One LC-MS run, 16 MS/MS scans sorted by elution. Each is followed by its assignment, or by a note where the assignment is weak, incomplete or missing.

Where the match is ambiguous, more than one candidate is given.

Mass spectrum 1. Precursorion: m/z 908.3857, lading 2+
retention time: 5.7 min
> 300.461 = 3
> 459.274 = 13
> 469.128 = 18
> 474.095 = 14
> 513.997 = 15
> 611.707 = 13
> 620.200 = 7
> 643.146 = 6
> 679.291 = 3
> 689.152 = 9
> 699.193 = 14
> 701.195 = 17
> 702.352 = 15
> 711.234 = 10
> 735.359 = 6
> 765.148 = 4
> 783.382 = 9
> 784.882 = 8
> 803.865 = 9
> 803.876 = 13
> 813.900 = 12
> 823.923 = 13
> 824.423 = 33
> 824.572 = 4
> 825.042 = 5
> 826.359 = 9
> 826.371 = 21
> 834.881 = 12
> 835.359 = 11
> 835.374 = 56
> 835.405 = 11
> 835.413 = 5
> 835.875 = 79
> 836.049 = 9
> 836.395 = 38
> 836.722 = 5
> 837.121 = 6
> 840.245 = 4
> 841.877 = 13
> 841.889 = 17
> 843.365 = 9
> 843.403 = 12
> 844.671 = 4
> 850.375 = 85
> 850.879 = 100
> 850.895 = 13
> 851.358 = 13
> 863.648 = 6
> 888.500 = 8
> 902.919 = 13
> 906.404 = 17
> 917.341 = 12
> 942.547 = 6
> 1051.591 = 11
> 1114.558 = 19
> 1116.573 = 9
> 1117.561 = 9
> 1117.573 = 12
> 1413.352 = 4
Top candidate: no peptide assigned
Observed mass: 1814.757 Da

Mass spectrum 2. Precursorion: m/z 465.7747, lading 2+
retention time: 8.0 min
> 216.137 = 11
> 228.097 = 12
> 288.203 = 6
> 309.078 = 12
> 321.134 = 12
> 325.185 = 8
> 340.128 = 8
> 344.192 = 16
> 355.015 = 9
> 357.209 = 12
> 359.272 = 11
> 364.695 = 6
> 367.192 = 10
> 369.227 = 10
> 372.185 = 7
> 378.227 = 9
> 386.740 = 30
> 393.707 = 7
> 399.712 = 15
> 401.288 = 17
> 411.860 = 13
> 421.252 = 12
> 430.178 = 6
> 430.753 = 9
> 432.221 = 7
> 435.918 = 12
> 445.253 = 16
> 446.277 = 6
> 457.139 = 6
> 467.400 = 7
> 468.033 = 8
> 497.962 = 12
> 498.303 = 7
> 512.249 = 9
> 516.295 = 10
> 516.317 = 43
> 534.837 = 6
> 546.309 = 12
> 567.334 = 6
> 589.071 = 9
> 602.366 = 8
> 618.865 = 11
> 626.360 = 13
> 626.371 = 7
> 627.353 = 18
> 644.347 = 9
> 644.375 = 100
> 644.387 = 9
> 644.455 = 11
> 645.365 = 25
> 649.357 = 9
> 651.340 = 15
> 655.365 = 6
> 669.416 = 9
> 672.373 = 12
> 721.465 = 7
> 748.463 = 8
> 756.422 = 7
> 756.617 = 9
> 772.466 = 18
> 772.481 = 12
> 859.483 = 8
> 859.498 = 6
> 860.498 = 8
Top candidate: ASKQDLLR
Certainty: very strong, 99%
Other possibilities: none found
Elemental formula: C39H71N13O13; Protein: SEC14-like protein 2 (Sec14l2, Q99J08); Protein positions: 115-122; Observed mass: 929.535 Da
Peaks accounted for: 288.20 is y2; 344.19 is int. SKQ; 378.23 is y6-NH3(2+); 386.74 is y6(2+); 401.29 is y3; 421.25 is y7-H2O(2+); 498.30 is y4-H2O; 512.25 is b5-H2O; 516.32 is y4; 626.36 is y5-H2O; 627.35 is y5-NH3; 644.38 is y5; 756.42 is b7; 772.47 is y6; 859.50 is y7

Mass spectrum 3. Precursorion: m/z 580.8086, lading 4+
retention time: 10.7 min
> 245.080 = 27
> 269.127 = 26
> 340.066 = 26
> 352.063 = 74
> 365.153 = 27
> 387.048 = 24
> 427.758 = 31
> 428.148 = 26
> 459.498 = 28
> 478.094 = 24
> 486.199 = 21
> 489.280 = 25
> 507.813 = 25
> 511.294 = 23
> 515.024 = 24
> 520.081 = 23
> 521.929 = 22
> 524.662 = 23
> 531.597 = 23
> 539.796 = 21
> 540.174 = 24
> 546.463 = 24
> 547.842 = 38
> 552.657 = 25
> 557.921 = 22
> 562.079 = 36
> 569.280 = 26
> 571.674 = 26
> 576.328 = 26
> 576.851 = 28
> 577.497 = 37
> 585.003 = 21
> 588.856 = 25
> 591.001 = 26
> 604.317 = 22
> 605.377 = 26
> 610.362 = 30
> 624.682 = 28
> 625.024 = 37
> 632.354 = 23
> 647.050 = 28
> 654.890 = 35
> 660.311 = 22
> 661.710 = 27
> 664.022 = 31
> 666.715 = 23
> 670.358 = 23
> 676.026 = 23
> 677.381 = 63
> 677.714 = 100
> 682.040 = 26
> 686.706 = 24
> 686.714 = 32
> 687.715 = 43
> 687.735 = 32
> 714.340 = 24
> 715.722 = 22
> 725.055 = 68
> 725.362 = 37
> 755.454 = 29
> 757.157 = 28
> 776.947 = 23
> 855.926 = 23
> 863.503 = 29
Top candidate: ERVPKKEVKVNKYGDTWDE
Certainty: weak, 40%
Other possibilities: none found
Observed mass: 2319.205 Da
Peaks accounted for: 245.08 is y2-H2O; 269.13 is b2-NH3; 547.84 is b9(2+); 552.66 is b14(3+); 588.86 is b10-NH3(2+); 591.00 is b15(3+); 610.36 is b5; 624.68 is b16(3+); 686.71 is b17(3+); 725.06 is b18(3+); 855.93 is y14(2+)

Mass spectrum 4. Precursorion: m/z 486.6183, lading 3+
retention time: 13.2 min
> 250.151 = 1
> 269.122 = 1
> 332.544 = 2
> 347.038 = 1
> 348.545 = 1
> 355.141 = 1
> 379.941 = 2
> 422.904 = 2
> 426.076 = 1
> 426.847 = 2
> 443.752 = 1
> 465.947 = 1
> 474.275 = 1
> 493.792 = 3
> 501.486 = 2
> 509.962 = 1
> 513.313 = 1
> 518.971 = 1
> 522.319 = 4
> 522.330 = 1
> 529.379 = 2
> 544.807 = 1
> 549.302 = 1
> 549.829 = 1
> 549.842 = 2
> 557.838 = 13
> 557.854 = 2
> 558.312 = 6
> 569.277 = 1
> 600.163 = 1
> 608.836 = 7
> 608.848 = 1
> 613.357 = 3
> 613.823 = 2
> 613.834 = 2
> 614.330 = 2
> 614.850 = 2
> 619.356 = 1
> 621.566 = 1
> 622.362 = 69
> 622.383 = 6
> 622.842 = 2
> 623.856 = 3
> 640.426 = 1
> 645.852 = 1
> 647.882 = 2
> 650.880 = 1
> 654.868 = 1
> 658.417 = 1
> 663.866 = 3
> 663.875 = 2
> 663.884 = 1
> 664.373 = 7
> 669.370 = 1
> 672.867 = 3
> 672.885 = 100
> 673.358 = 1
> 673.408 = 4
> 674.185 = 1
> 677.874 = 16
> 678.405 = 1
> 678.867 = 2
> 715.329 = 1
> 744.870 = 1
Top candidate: LTEAQTRELRLK
Certainty: strong, 95%
Other possibilities: none found
Elemental formula: C62H112N20O20; Protein: Carbamoyl-phosphate synthase [ammonia], mitochondrial (Cps1, Q8C196); Protein positions: 923-934; Observed mass: 1456.833 Da
Peaks accounted for: 513.31 is y8-H2O(2+); 522.32 is y8(2+); 529.38 is y4; 557.84 is y9(2+); 613.36 is y10-H2O(2+); 613.83 is y10-NH3(2+); 622.36 is y10(2+); 640.43 is y5-H2O; 658.42 is y5; 663.88 is y11-H2O(2+); 664.37 is y11-NH3(2+); 672.89 is y11(2+)

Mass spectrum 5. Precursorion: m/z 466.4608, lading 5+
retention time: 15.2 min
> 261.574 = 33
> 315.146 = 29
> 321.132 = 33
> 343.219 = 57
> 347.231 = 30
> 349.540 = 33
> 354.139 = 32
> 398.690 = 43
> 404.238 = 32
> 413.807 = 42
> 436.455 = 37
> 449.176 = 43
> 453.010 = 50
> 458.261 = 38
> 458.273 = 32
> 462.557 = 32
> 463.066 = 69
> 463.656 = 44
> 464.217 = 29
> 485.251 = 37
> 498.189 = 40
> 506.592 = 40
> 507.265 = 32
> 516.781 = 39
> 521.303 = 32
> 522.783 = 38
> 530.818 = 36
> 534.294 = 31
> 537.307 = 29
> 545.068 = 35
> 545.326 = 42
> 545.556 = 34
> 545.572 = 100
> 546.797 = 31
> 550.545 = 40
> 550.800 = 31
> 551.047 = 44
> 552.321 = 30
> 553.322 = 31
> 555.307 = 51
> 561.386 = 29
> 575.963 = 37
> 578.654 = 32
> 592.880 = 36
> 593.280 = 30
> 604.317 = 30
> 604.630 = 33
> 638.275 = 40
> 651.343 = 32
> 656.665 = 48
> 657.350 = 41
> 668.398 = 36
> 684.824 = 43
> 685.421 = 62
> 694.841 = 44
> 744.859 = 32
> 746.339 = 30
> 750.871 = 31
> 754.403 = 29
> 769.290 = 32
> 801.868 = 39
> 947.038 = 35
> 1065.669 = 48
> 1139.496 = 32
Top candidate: KTEVHESYYKHLKPLQSKL
Certainty: weak, 60%
Other possibilities: none found
Observed mass: 2327.268 Da
Peaks accounted for: 343.22 is y6(2+); 347.23 is y3; 458.26 is b4; 578.65 is y14(3+); 668.40 is y6-NH3; 685.42 is y6

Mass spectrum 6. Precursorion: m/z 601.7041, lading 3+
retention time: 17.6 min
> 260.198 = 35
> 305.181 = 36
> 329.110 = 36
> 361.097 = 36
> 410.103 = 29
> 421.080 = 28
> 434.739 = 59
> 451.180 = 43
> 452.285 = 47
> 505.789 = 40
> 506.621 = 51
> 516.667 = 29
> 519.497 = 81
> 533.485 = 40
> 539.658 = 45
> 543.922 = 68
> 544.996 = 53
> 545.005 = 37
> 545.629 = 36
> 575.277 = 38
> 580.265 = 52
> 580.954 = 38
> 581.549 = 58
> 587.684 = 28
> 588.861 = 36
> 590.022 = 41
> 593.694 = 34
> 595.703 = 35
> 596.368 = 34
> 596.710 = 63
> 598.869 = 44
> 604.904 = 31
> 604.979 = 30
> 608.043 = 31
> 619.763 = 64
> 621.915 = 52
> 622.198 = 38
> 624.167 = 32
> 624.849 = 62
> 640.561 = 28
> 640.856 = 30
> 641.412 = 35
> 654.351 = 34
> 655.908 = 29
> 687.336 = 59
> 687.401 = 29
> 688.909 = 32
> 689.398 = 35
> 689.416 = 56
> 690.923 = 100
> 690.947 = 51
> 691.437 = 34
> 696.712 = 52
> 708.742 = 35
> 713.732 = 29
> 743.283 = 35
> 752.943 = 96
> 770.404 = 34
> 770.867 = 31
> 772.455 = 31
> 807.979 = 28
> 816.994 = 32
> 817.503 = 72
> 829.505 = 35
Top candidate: GIKKKGERADLIAYLK
Certainty: strong, 90%
Other possibilities: none found
Elemental formula: C82H143N23O22; Protein: Cytochrome c, somatic (Cycs, P62897); Protein positions: 85-100; Observed mass: 1802.090 Da
Peaks accounted for: 260.20 is y2; 595.70 is parent-H2O(3+); 598.87 is b11(2+); 624.85 is y11(2+); 688.91 is y12(2+); 690.92 is b13(2+); 752.94 is y13(2+); 772.46 is b14(2+); 807.98 is y14-H2O(2+); 816.99 is y14(2+)

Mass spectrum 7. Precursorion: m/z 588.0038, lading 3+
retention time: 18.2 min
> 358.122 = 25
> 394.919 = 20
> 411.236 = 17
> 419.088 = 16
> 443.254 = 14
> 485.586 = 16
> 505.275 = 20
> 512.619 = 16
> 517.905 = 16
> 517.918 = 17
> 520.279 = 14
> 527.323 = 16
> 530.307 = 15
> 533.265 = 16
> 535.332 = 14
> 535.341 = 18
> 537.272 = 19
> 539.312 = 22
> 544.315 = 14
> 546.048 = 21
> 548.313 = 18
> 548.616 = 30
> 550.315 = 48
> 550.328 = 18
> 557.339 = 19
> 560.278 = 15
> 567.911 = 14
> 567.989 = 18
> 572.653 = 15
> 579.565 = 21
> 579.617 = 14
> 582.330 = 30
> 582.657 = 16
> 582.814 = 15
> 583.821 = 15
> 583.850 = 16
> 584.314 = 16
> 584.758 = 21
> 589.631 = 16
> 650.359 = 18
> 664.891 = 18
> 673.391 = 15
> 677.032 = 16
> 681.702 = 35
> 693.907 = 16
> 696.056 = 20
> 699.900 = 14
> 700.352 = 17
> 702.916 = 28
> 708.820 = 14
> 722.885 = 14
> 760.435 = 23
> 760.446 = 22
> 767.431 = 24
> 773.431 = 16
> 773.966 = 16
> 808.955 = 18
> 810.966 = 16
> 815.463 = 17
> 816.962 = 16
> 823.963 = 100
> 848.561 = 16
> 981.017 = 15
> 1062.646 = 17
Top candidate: no reliable match
Observed mass: 1760.990 Da

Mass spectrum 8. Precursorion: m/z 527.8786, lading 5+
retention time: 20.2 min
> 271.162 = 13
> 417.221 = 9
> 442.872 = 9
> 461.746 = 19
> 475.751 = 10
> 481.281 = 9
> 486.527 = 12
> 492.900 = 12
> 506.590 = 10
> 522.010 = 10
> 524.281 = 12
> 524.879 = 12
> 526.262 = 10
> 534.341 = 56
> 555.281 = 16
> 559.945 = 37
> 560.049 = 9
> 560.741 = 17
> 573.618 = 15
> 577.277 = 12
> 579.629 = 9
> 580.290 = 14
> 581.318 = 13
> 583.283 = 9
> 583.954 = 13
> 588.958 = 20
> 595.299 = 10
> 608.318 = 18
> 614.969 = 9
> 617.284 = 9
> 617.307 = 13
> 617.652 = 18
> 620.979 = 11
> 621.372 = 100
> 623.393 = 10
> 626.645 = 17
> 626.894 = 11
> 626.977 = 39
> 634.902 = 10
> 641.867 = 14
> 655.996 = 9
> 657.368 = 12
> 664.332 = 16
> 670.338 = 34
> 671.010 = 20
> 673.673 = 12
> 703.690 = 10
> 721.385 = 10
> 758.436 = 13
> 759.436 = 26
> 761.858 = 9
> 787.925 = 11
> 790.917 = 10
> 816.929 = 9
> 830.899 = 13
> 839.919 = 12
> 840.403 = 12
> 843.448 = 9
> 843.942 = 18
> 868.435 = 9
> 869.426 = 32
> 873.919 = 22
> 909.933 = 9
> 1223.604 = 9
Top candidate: RGGEKVGEHNGGRDLDSLHSFVLR
Certainty: strong, 90%
Other possibilities: none found
Elemental formula: C111H179N39O36; Protein: Thioredoxin domain-containing protein 5 (Txndc5, Q91W90); Protein positions: 388-411; Observed mass: 2634.357 Da
Peaks accounted for: 475.75 is b9(2+); 524.28 is parent-H2O(5+); 534.34 is y4; 559.95 is b16(3+); 588.96 is b17(3+); 608.32 is y16(3+); 621.37 is y5; 626.65 is b18(3+); 670.34 is y18(3+); 758.44 is y6; 830.90 is b16-NH3(2+); 843.45 is y15(2+); 873.92 is b17-H2O(2+)

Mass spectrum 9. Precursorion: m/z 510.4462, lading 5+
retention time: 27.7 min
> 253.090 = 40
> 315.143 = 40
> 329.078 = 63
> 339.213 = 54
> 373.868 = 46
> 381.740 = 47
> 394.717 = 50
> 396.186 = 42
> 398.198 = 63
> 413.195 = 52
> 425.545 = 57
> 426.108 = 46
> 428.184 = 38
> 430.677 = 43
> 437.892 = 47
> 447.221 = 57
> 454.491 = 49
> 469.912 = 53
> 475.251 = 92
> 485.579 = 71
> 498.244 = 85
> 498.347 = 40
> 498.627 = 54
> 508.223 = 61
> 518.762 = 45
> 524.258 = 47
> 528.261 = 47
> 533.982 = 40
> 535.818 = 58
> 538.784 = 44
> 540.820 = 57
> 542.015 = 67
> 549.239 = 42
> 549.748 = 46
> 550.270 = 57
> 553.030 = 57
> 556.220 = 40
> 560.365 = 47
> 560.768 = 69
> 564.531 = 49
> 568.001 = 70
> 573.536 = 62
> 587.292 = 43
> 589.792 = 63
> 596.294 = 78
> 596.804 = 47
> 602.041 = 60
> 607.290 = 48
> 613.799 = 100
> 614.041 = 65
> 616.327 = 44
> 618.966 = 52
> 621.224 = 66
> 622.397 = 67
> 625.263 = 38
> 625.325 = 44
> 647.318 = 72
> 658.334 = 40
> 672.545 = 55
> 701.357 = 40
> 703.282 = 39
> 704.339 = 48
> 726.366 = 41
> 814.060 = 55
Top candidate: HETETPRPKDFLSKFYM[+15.9949]GHDP
Certainty: weak, 60%
Other possibilities: none found
Observed mass: 2547.195 Da
Peaks accounted for: 538.78 is b9(2+); 549.24 is y9(2+); 587.29 is b10-H2O(2+); 596.29 is b10(2+); 726.37 is b12(2+)

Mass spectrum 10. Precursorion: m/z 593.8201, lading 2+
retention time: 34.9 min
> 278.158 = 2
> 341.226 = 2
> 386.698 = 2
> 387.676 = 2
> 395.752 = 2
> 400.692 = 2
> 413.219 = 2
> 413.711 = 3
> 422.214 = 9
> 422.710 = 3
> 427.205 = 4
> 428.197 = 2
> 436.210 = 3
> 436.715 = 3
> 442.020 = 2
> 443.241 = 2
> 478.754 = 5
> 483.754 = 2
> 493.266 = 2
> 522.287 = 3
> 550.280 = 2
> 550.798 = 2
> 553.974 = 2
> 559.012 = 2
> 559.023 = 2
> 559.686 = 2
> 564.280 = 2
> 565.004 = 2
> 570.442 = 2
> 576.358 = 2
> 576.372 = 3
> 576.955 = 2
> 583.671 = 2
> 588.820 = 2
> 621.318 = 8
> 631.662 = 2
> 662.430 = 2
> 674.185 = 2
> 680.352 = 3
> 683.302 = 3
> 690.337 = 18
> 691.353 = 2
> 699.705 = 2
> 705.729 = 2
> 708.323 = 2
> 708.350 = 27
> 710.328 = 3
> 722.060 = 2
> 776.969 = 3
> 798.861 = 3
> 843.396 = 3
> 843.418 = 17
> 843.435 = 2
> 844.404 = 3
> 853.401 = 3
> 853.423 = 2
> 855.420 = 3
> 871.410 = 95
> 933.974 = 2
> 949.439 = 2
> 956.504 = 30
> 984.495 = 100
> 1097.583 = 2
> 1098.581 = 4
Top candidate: no peptide assigned
Observed mass: 1185.626 Da

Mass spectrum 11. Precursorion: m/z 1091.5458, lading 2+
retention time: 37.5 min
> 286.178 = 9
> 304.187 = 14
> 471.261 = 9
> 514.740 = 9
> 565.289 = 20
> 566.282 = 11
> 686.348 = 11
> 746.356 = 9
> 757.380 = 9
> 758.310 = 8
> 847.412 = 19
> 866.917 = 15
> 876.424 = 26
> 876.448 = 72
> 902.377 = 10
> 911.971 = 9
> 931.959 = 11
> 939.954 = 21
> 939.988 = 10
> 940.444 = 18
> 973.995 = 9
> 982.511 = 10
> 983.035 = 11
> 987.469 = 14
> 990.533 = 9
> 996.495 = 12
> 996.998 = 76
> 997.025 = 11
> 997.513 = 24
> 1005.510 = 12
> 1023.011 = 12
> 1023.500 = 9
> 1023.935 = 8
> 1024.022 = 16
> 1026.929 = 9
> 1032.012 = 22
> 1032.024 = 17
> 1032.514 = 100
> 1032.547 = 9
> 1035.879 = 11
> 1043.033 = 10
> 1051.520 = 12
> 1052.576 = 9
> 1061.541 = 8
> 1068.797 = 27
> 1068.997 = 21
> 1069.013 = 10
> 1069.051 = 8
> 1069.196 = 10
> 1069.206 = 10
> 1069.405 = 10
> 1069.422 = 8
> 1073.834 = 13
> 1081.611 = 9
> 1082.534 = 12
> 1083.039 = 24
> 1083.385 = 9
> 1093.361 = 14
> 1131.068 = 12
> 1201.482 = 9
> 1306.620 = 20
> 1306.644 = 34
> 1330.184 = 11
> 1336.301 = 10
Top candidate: LSNRSGMTTGSTLPVDGGFLAT
Certainty: strong, 90%
Other possibilities: none found
Elemental formula: C92H152N26O33S; Protein: L-xylulose reductase (Dcxr, Q91X52); Protein positions: 223-244; Observed mass: 2181.077 Da
Peaks accounted for: 286.18 is y3-H2O; 304.19 is y3; 471.26 is b4; 565.29 is y6; 746.36 is b7; 847.41 is b8; 876.45 is y9; 939.95 is b19(2+); 987.47 is b10-H2O; 996.50 is b20(2+); 1023.01 is b21-H2O(2+); 1023.50 is b21-NH3(2+); 1032.01 is b21(2+); 1082.53 is parent-H2O(2+); 1083.04 is parent-NH3(2+); 1306.64 is b13

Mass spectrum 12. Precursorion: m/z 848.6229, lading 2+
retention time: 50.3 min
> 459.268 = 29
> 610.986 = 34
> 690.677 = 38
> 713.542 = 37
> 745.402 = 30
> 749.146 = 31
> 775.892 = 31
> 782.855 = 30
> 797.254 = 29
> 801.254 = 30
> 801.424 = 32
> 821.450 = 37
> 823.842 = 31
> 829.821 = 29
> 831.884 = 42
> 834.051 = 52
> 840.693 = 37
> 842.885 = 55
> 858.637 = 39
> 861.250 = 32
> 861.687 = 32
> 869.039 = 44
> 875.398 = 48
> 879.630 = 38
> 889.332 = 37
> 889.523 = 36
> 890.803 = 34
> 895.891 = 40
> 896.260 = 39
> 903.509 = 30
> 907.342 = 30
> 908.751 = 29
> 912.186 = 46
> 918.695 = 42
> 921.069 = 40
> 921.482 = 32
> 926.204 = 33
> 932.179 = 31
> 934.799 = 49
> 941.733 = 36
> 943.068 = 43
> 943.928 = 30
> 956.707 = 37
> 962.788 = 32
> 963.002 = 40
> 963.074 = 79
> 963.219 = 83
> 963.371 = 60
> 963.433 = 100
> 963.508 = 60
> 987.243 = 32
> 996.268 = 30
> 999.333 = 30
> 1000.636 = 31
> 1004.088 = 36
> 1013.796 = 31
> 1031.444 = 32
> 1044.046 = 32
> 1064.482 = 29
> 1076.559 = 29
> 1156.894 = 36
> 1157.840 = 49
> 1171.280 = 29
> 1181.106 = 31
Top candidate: no peptide assigned
Observed mass: 1695.231 Da

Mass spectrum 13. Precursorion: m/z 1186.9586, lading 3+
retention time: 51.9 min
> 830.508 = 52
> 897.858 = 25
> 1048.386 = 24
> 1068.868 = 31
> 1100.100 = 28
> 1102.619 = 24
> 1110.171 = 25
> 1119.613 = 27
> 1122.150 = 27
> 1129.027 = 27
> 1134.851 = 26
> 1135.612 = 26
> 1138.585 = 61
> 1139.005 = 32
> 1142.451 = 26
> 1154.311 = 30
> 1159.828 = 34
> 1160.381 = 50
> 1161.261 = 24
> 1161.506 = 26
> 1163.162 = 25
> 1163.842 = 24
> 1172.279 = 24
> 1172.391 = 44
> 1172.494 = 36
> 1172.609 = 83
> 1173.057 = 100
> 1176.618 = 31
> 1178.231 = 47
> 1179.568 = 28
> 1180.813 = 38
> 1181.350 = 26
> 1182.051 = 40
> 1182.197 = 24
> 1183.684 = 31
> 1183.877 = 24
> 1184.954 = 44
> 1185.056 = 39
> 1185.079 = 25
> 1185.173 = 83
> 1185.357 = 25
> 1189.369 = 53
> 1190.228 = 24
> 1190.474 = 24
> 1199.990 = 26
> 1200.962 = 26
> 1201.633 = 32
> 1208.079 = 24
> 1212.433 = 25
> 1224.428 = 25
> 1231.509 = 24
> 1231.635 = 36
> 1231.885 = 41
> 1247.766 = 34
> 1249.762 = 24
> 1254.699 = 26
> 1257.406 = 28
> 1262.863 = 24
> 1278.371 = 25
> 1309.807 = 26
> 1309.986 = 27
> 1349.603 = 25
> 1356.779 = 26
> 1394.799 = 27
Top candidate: no reliable match
Observed mass: 3557.854 Da

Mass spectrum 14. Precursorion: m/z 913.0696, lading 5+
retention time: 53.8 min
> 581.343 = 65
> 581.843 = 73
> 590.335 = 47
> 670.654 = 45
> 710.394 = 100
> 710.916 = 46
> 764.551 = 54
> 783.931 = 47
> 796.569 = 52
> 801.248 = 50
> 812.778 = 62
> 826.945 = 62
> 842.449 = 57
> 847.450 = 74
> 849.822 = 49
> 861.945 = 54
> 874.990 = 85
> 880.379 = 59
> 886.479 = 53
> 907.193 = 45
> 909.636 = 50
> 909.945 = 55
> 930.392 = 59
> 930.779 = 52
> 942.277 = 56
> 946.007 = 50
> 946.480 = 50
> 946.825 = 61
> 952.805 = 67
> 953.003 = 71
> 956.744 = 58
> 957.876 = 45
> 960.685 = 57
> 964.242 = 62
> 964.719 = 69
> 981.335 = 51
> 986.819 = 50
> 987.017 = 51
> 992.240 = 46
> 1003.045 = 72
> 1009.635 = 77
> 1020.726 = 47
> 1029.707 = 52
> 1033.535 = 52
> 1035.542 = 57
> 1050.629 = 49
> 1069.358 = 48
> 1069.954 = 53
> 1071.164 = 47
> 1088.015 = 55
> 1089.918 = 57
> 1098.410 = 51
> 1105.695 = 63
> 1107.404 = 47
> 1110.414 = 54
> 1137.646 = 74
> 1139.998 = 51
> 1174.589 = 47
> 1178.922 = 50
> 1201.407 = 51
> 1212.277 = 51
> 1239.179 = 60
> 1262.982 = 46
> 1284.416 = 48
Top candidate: not identified
Observed mass: 4560.312 Da

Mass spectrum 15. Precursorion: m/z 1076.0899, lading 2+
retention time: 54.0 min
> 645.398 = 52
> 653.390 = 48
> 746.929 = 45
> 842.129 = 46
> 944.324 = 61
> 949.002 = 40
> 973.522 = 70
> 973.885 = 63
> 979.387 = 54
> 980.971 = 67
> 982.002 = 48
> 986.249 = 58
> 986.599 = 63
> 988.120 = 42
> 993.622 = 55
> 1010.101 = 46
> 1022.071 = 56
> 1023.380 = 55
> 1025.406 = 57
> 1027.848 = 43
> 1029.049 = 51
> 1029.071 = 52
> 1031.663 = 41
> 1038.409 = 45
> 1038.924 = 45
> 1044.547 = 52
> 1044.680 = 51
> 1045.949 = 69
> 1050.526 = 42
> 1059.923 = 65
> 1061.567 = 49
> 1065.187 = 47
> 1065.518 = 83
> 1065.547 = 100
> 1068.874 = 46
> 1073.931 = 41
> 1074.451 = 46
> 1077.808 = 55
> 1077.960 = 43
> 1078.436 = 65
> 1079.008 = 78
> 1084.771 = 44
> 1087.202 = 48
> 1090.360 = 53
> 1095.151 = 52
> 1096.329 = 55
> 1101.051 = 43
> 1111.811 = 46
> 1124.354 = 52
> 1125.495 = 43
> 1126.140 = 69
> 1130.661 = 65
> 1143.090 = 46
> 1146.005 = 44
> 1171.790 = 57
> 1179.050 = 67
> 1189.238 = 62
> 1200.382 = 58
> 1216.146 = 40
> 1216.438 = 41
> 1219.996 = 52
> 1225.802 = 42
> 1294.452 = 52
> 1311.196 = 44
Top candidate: unidentified
Observed mass: 2150.165 Da

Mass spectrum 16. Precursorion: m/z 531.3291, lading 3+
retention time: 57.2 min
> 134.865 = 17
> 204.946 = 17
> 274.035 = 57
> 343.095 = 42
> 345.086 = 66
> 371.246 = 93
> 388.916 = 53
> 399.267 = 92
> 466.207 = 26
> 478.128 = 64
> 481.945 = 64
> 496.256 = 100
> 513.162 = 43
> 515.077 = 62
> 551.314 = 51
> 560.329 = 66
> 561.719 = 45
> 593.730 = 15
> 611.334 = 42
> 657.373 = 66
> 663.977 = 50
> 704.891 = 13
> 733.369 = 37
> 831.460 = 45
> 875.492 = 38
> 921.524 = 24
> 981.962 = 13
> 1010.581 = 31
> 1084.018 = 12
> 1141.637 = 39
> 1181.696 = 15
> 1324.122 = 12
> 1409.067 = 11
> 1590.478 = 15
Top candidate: no reliable match
Observed mass: 1590.965 Da

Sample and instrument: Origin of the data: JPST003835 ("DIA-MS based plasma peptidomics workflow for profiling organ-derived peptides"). Sample species: Mus musculus. Sample conditions: material: liver; extract: endogenous peptide extract. No enzymatic digestion preceded the measurement of these peptides. Tandem mass spectra were obtained on timsTOF HT.